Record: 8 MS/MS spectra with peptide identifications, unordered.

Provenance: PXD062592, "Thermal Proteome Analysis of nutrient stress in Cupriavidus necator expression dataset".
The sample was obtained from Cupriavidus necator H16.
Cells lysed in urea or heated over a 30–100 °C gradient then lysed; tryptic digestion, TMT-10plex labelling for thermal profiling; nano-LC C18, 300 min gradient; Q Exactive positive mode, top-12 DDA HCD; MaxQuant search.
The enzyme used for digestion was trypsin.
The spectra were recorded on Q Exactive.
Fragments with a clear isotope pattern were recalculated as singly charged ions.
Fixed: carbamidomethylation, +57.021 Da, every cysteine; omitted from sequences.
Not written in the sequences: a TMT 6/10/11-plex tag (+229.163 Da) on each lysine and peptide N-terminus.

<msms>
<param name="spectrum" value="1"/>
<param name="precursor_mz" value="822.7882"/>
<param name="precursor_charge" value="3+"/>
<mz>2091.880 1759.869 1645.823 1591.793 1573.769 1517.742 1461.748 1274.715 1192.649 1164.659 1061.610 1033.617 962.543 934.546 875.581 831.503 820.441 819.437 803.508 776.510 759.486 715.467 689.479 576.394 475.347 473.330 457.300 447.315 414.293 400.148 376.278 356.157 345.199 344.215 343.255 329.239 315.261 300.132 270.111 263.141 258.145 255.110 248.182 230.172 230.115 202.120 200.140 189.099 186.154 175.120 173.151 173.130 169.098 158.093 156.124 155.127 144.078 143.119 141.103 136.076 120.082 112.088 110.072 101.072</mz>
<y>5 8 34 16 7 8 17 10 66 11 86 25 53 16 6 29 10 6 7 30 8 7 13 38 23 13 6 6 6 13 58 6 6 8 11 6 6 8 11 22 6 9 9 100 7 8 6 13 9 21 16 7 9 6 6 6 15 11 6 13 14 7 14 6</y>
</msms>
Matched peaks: {"376.278": "y1 +K", "475.347": "y2 +V", "576.394": "y3 +T", "689.479": "y4 +I", "776.510": "y5 +S", "875.581": "y6 +V", "1274.715": "y10", "345.199": "b1 +D", "831.503": "b3 +KE", "962.543": "b4 +M", "1061.610": "b5 +V", "1192.649": "b6 +M", "1591.793": "b10", "759.486": "y5-NH3", "1573.769": "b10-H2O", "1759.869": "b12-H2O", "803.508": "a3", "934.546": "a4", "1033.617": "a5", "1164.659": "a6", "400.148": "int(P(ox)GDN)", "230.172": "cleaved tag"}
Peptide: DKEMVMP(ox)GDNVSITVK (good, 90%); DKEMVM(ox)PGDNVSITVK (speculative, 5%)
These differ only in where the modification sits.
Molecular formula: C98[13C]12H187N22[15N]3O33S2
Bond coverage: 11 of 15
Neutral mass: 2465.343 Da
Residues whose order the peaks leave open: K2-E3, P7-N10

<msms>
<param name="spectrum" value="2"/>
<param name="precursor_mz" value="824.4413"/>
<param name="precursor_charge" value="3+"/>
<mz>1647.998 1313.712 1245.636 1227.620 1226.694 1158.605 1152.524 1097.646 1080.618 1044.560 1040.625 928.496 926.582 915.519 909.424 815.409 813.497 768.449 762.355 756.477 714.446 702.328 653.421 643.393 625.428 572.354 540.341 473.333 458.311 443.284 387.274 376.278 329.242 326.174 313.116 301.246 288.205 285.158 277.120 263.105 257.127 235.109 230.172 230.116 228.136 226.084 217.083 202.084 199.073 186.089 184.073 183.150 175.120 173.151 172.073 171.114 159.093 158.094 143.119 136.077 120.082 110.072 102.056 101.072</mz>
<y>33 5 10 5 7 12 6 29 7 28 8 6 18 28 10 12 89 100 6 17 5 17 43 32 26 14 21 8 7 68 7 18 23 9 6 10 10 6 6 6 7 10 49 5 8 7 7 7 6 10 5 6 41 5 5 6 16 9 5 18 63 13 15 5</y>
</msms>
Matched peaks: {"175.120": "y1 +R", "288.205": "y2 +L", "387.274": "y3 +V", "458.311": "y4 +A", "572.354": "y5 +N", "643.393": "y6 +A", "756.477": "y7 +L", "813.497": "y8 +G", "926.582": "y9 +L", "1040.625": "y10 +N", "1097.646": "y11 +G", "1226.694": "y12 +E", "329.242": "b1 +V", "443.284": "b2 +N", "540.341": "b3 +P", "653.421": "b4 +I", "768.449": "b5 +D", "915.519": "b6 +F", "1044.560": "b7 +E", "1158.605": "b8 +N", "1245.636": "b9 +S", "158.094": "y1-NH3", "1080.618": "y11-NH3", "1227.620": "b9-H2O", "301.246": "a1", "625.428": "a4", "143.119": "int(LG-CO)", "171.114": "int(LG)", "172.073": "int(GN)", "184.073": "int(NS-H2O)", "186.089": "int(AN)", "199.073": "int(SE-H2O)", "202.084": "int(NS)", "217.083": "int(SE)", "228.136": "int(NL)", "235.109": "int(DF-CO)", "257.127": "int(ANA)", "263.105": "int(DF)", "277.120": "int(FE)", "285.158": "int(GNL)", "326.174": "int(PID)", "102.056": "E immonium", "120.082": "F immonium", "230.172": "cleaved tag"}
Peptide: VNPIDFENSEGNLGLANAVLR (firm, 99%)
Molecular formula: C105[13C]4H176N29[15N]O35
Bond coverage: 20 of 20
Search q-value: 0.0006
Neutral mass: 2470.302 Da
Residues whose order the peaks leave open: none

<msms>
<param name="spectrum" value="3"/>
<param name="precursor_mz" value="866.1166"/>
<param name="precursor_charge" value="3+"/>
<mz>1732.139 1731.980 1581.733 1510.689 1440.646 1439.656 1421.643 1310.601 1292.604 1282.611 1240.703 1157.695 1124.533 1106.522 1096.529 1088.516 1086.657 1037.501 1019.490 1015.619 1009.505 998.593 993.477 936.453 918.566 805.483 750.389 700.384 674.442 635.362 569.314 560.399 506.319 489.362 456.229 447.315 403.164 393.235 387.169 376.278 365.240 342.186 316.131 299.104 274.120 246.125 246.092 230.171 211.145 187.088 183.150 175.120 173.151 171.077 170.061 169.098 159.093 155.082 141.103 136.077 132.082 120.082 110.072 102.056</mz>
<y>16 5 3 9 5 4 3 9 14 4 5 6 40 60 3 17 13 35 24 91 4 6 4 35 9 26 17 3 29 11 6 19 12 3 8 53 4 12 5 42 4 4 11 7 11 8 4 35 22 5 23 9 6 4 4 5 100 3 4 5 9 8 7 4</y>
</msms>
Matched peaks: {"376.278": "y1 +K", "447.315": "y2 +A", "560.399": "y3 +L", "674.442": "y4 +N", "805.483": "y5 +M", "918.566": "y6 +L", "1015.619": "y7 +P", "1086.657": "y8 +A", "1157.695": "y9 +A", "393.235": "b1 +Y", "506.319": "b2 +I", "635.362": "b3 +E", "750.389": "b4 +D", "936.453": "b6 +DA", "1037.501": "b7 +T", "1124.533": "b8 +S", "1439.656": "b10 +WE", "1510.689": "b11 +A", "1581.733": "b12 +A", "998.593": "y7-NH3", "1019.490": "b7-H2O", "1106.522": "b8-H2O", "1292.604": "b9-H2O", "1421.643": "b10-H2O", "365.240": "a1", "1009.505": "a7", "141.103": "int(AP-CO)", "169.098": "int(AP)", "183.150": "int(PL-CO)", "211.145": "int(PL)", "246.092": "int(MN)", "246.125": "int(SW-CO)", "274.120": "int(SW)", "316.131": "int(WE)", "342.186": "int(PLM)", "387.169": "int(WEA)", "403.164": "int(SWE)", "456.229": "int(PLMN)", "569.314": "int(PLMNL)", "102.056": "E immonium", "136.077": "Y immonium", "159.093": "W immonium", "230.171": "cleaved tag"}
Peptide: YIEDDATSWEAAPLMNLAK (firm, 99%)
Molecular formula: C111[13C]8H184N24[15N]2O36S
Bond coverage: 16 of 18
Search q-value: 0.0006
Neutral mass: 2595.328 Da
Residues whose order the peaks leave open: D5-A6, W9-E10

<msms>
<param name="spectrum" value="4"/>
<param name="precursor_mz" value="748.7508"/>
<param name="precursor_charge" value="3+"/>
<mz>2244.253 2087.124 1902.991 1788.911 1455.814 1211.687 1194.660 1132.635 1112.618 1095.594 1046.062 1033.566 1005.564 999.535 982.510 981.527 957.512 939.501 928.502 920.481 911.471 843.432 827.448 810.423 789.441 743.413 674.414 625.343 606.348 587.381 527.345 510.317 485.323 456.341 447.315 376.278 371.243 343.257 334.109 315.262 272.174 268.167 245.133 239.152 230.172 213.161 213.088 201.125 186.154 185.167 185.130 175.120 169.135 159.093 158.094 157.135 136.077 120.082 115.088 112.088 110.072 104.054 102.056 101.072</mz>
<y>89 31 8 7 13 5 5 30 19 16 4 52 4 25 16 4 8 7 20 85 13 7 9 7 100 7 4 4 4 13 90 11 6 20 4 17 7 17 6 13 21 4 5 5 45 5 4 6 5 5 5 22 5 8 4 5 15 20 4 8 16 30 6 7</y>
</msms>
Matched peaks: {"175.120": "y1 +R", "272.174": "y2 +P", "527.345": "y4 +VR", "827.448": "y7 +GQD", "928.502": "y8 +T", "999.535": "y9 +A", "1112.618": "y10 +L", "1211.687": "y11 +V", "606.348": "y11^2+", "1455.814": "y13 +ML", "1788.911": "y16 +MSD", "343.257": "b1 +L", "456.341": "b2 +L", "587.381": "b3 +M", "674.414": "b4 +S", "789.441": "b5 +D", "920.481": "b6 +M", "1033.566": "b7 +L", "1132.635": "b8 +V", "158.094": "y1-NH3", "510.317": "y4-NH3", "625.343": "y5-NH3", "810.423": "y7-NH3", "911.471": "y8-NH3", "981.527": "y9-H2O", "982.510": "y9-NH3", "1095.594": "y10-NH3", "1194.660": "y11-NH3", "315.262": "a1", "1005.564": "a7", "2244.253": "p", "157.135": "int(LA-CO)", "185.130": "int(LA)", "185.167": "int(LV-CO)", "213.161": "int(LV)", "245.133": "int(LM)", "334.109": "int(MSD)", "101.072": "Q immonium", "104.054": "M immonium", "112.088": "R-NH3 immonium", "230.172": "cleaved tag"}
Peptide: LLMSDMLVLATGQDVRPR (firm, 99%)
Molecular formula: C94[13C]4H171N26[15N]O28S2
Bond coverage: 14 of 17
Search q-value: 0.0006
Neutral mass: 2243.231 Da
Residues whose order the peaks leave open: G12-D14, V15-R16

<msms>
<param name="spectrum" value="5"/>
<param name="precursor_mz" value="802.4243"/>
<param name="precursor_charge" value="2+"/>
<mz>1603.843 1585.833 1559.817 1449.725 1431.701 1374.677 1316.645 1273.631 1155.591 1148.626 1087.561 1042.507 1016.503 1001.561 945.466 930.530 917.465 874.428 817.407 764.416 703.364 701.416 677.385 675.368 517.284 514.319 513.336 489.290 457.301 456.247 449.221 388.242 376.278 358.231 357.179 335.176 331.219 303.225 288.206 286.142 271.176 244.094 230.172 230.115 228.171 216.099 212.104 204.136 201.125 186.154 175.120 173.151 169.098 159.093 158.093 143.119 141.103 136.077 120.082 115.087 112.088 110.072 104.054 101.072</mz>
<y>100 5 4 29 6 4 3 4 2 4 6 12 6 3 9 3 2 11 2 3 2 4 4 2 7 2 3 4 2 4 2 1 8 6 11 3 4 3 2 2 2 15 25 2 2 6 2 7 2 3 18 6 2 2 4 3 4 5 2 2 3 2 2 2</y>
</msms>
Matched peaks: {"175.120": "y1 +R", "288.206": "y2 +L", "1087.561": "y11", "1273.631": "y13 +GE", "331.219": "b1 +T", "388.242": "b2 +G", "517.284": "b3 +E", "703.364": "b4 +W", "817.407": "b5 +N", "874.428": "b6 +G", "945.466": "b7 +A", "1016.503": "b8 +A", "1316.645": "b12", "158.093": "y1-NH3", "271.176": "y2-NH3", "303.225": "a1", "489.290": "a3", "675.368": "a4", "917.465": "a7", "1603.843": "p", "212.104": "int(AAS-H2O)", "230.115": "int(AAS)", "112.088": "R-NH3 immonium", "159.093": "W immonium", "230.172": "cleaved tag"}
Peptide: TGEWNGAAASAALR (firm, 99%)
Molecular formula: C66[13C]4H111N20[15N]O22
Bond coverage: 10 of 13
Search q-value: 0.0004
Neutral mass: 1602.834 Da
Residues whose order the peaks leave open: A9-A12

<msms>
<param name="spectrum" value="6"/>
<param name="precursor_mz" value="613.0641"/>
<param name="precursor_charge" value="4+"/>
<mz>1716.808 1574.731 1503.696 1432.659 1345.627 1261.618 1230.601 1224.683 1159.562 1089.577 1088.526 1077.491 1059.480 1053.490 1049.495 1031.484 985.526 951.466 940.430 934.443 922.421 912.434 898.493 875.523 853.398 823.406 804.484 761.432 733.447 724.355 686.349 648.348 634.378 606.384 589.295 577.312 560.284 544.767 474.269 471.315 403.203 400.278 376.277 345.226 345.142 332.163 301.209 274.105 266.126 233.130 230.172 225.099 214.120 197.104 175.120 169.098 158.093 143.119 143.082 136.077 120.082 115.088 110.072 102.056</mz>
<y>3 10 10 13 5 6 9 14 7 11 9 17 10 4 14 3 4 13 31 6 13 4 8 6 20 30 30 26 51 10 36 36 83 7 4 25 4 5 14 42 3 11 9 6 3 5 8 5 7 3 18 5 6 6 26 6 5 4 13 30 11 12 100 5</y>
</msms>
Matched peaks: {"175.120": "y1 +R", "345.226": "y3 +AV", "474.269": "y4 +E", "589.295": "y5 +D", "686.349": "y6 +P", "823.406": "y7 +H", "951.466": "y8 +Q", "1088.526": "y9 +H", "544.767": "y9^2+", "1159.562": "y10 +A", "1230.601": "y11 +A", "1345.627": "y12 +D", "1432.659": "y13 +S", "1503.696": "y14 +A", "1574.731": "y15 +A", "1716.808": "y17 +AA", "301.209": "b1 +A", "400.278": "b2 +V", "471.315": "b3 +A", "634.378": "b4 +Y", "733.447": "b5 +V", "804.484": "b6 +A", "875.523": "b7 +A", "158.093": "y1-NH3", "403.203": "y7-H2O^2+", "934.443": "y8-NH3", "606.384": "a4", "115.088": "int(AA-CO)", "143.082": "int(AA)", "214.120": "int(AAA)", "266.126": "int(HQ)", "274.105": "int(ASD)", "345.142": "int(AASD)", "102.056": "E immonium", "110.072": "H immonium", "136.077": "Y immonium", "230.172": "cleaved tag"}
Peptide: AVAYVAAAASDAAHQHPDEAVR (firm, 99%)
Molecular formula: C103[13C]4H166N31[15N]O34
Bond coverage: 20 of 21
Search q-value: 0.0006
Neutral mass: 2448.227 Da
Residues whose order the peaks leave open: A20-V21

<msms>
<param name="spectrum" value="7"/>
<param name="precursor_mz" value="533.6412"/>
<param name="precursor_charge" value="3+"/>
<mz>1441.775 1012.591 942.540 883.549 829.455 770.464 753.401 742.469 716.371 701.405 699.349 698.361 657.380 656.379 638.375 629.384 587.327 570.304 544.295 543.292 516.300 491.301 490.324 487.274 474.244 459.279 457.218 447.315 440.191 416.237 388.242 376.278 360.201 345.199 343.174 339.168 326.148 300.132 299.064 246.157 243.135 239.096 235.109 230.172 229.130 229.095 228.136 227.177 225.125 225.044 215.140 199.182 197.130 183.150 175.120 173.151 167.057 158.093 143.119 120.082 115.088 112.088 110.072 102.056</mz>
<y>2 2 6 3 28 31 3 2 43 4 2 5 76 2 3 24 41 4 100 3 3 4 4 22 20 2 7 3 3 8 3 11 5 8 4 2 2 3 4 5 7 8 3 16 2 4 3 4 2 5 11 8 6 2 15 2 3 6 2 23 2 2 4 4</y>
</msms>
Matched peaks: {"175.120": "y1 +R", "246.157": "y2 +A", "360.201": "y3 +N", "474.244": "y4 +N", "587.327": "y5 +I", "716.371": "y6 +E", "829.455": "y7 +L", "942.540": "y8 +L", "345.199": "b1 +D", "416.237": "b2 +A", "487.274": "b3 +A", "544.295": "b4 +G", "657.380": "b5 +I", "770.464": "b6 +L", "883.549": "b7 +L", "1012.591": "b8 +E", "158.093": "y1-NH3", "229.130": "y2-NH3", "343.174": "y3-NH3", "457.218": "y4-NH3", "570.304": "y5-NH3", "698.361": "y6-H2O", "699.349": "y6-NH3", "388.242": "a2", "459.279": "a3", "516.300": "a4", "629.384": "a5", "742.469": "a6", "199.182": "int(IL-CO)", "215.140": "int(LE-CO)", "225.125": "int(LE-H2O)", "227.177": "int(IL)", "228.136": "int(IN)", "229.095": "int(NN)", "243.135": "int(LE)", "300.132": "int(NNA)", "102.056": "E immonium", "112.088": "R-NH3 immonium", "230.172": "cleaved tag"}
Peptide: DAAGILLEINNAR (firm, 99%)
Molecular formula: C66[13C]4H120N19[15N]O22
Bond coverage: 12 of 12
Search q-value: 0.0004
Neutral mass: 1597.902 Da
Residues whose order the peaks leave open: none

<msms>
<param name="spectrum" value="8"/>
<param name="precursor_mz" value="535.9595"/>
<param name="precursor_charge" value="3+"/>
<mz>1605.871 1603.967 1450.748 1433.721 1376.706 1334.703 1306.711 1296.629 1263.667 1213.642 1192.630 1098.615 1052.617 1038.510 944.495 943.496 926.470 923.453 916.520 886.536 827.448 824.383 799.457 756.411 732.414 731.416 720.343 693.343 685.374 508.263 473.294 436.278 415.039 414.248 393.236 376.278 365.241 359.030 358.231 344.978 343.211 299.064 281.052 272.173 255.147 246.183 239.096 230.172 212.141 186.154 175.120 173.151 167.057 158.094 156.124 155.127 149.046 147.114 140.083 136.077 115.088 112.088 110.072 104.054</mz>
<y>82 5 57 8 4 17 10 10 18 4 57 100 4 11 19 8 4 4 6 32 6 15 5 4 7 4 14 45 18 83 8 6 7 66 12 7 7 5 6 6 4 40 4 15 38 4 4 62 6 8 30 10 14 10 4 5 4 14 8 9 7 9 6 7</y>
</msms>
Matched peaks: {"175.120": "y1 +R", "272.173": "y2 +P", "343.211": "y3 +A", "414.248": "y4 +A", "886.536": "y6 +KD", "1098.615": "y8 +PD", "1213.642": "y9 +D", "393.236": "b1 +Y", "508.263": "b2 +D", "720.343": "b4 +PD", "1192.630": "b6 +KD", "1263.667": "b7 +A", "1334.703": "b8 +A", "158.094": "y1-NH3", "255.147": "y2-NH3", "365.241": "a1", "1306.711": "a8", "1605.871": "p", "473.294": "int(DK)", "685.374": "int(DPDK)", "756.411": "int(PDKDA)", "827.448": "int(PDKDAA)", "112.088": "R-NH3 immonium", "136.077": "Y immonium", "230.172": "cleaved tag"}
Peptide: YDPDKDAAPR (firm, 99%)
Molecular formula: C65[13C]8H114N16[15N]2O22
Bond coverage: 7 of 9
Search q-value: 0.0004
Neutral mass: 1604.857 Da
Residues whose order the peaks leave open: P3-D4, K5-D6